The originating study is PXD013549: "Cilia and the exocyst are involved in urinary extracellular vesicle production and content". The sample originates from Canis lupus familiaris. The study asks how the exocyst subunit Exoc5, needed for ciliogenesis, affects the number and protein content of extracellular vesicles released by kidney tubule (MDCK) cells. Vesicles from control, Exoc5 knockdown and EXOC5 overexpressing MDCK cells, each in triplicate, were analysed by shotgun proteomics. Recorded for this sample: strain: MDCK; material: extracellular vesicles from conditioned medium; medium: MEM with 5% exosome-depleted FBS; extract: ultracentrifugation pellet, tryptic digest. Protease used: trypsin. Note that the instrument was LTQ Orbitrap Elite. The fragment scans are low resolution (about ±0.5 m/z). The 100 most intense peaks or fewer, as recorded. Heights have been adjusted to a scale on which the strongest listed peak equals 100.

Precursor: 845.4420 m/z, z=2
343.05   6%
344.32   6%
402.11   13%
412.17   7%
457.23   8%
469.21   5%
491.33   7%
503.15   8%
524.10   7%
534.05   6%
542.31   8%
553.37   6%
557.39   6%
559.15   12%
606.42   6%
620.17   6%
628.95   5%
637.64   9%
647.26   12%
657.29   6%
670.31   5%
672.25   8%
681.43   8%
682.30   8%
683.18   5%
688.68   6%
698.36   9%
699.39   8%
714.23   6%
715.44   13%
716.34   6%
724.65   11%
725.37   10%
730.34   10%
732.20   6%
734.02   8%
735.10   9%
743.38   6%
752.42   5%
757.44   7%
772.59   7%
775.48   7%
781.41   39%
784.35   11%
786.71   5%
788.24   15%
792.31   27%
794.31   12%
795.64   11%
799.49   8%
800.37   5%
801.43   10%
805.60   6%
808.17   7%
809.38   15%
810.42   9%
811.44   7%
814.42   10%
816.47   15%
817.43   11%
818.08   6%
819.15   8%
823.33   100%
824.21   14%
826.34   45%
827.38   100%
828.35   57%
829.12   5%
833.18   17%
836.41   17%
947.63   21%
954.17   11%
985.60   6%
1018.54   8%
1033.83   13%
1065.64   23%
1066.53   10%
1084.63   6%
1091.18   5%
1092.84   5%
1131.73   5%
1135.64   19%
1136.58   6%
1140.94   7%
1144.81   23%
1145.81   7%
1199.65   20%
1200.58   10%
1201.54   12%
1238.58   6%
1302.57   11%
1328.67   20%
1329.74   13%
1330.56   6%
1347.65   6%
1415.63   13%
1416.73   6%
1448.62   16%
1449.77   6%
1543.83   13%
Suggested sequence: (+57.02)-ALTSELANARDESKK (0.75); alternatively other (0.25)
Fragment matches: b(3) 343.05 | y(3)-H2O 344.32 | a(4) 402.11 | b(4)-H2O 412.17 | y(4) 491.33 | b(5) 559.15 | y(5) 606.42 | b(6) 672.25 | b(7)-H2O or y(13)++ 725.37 | b(7) 743.38 | y(14)++ 781.41 | y(7)-NH3 816.47 | precursor-H2O++ 836.41 | y(8) 947.63 | y(9) 1018.54 | b(10) 1084.63 | y(10) 1131.73 | b(11) 1199.65 | b(11) 13C 1200.58 | b(12) 1328.67 | b(12) 13C 1329.74 | y(12) 1347.65 | b(13) 1415.63 | b(13) 13C 1416.73 | y(13) 1448.62 | y(13) 13C 1449.77 | b(14) 1543.83